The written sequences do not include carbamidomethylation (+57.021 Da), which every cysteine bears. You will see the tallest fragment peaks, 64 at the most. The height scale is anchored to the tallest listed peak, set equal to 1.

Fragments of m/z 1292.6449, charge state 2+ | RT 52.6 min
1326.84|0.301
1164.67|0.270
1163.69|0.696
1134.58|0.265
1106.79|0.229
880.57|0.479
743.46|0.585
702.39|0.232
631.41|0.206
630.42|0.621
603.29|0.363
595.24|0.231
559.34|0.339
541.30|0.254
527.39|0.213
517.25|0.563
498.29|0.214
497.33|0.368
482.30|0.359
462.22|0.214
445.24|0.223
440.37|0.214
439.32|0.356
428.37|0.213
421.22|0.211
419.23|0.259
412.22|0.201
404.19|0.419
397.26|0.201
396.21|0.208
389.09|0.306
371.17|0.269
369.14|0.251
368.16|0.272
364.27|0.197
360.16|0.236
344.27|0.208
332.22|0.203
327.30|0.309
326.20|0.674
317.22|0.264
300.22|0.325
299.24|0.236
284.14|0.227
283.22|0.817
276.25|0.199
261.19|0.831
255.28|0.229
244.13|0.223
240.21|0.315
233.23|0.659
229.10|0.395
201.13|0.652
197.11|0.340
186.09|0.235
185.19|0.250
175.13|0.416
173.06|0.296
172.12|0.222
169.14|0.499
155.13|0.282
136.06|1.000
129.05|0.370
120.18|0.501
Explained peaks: 136.06 immonium Y; 1163.69 y10; 201.13 a2; 630.42 y5; 743.46 y6; 517.25 y4; 880.57 y7; 404.19 y3; 175.13 y1; 229.10 b2; 300.22 b3; 1326.84 y11; 1164.67 y10 iso1; 1106.79 y9; 428.37 b4; 631.41 y5 iso1; 276.25 y2
Plausible peptides:
1. DLAQCVEISNQYGPEHLIIQTR (prob. 99%)
Mods: only the fixed ones
Elemental formula: C111H178N32O37S
Calculated mass: 2583.2751 Da
Error: +0.0 ppm
Share of listed intensity explained: 34%
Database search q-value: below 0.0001
Source protein: Histidinol dehydrogenase (hisD, Q8X8T3)
Position in protein: 312-333

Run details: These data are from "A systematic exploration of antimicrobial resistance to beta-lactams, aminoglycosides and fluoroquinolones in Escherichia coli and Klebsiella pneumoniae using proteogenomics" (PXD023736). The sample comes from Escherichia coli. The proteins were cleaved with trypsin. Data were collected with HCD fragmentation on Orbitrap Fusion Lumos. Fragment m/z values are accurate only to about 0.5.